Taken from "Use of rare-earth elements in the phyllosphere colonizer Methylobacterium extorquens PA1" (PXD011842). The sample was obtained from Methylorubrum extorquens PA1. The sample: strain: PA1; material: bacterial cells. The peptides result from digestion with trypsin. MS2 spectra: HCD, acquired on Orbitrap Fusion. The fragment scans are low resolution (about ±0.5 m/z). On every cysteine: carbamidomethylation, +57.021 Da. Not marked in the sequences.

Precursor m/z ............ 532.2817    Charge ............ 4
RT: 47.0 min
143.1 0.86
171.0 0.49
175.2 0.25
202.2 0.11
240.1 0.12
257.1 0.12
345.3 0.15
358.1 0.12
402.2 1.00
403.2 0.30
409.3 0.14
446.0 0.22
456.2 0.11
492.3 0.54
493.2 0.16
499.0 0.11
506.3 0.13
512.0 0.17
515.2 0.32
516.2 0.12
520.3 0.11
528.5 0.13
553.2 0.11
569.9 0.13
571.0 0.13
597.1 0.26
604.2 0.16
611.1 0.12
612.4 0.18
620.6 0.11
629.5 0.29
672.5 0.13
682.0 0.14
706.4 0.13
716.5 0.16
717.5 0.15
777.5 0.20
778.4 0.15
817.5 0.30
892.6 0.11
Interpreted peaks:
- a2, 143.1
- b2, 171.0
- y1, 175.2
- y2-17, 257.1
- y3, 345.3
- y4, 402.2
- y4 iso1, 403.2
- y8^2, 409.3
- y5, 515.2
- y5 iso1, 516.2
- b12-18^2, 597.1
- y6-17, 612.4
- y6, 629.5
- y7, 716.5
- y8, 817.5
Matches:
#1 AVMVVHNETATGVTSNIGAVR - 0.90
Formula: C89H152N28O30S
Explained intensity: 56%
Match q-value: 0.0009
Precursor neutral mass: 2125.098 Da
Order not shown by the fragments: A1-V2, M3-V13, A19-V20